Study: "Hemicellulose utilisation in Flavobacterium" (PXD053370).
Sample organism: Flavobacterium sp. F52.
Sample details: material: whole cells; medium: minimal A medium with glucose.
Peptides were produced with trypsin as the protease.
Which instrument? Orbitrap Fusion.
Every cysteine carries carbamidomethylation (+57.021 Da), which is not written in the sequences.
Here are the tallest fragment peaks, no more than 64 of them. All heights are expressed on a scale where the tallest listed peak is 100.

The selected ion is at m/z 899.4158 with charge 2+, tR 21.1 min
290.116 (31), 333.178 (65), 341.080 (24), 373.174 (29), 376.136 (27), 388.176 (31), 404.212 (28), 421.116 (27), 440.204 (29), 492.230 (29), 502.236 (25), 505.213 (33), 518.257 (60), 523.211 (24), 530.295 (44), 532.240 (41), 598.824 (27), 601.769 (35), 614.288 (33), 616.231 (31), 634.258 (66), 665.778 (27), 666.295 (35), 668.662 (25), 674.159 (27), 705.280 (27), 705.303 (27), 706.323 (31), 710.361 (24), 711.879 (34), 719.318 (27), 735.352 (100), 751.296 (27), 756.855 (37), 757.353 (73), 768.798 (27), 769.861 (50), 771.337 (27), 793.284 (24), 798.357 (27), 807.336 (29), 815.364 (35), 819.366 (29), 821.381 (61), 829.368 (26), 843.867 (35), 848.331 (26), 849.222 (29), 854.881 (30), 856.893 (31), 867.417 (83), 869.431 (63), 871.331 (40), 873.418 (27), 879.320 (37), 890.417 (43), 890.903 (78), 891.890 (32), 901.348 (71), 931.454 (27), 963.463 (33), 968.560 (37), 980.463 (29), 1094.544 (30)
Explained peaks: y3 (333.178), y4 (404.212), y5 (518.257), y9 (980.463), y14^2+ (756.855), y15^2+ (821.381), b4 (373.174), b7 (705.280), b9 (931.454), y9-NH3 (963.463), prec-CH4SO^2+ (867.417), prec-H2O^2+ (890.417), prec-NH3^2+ (890.903)
Shortlist:
  GVESQGM(+15.99)ILM(+15.99)TTNAEGK (secure)
Calculated monoisotopic mass: 1796.8285 Da
Matched intensity: 25%
Cleavages seen: 9 of 16
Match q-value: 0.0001
Observed mass: 1796.817 Da
Order not shown by the fragments: G1-V2, Q5-M7, M10-T12, E15-K17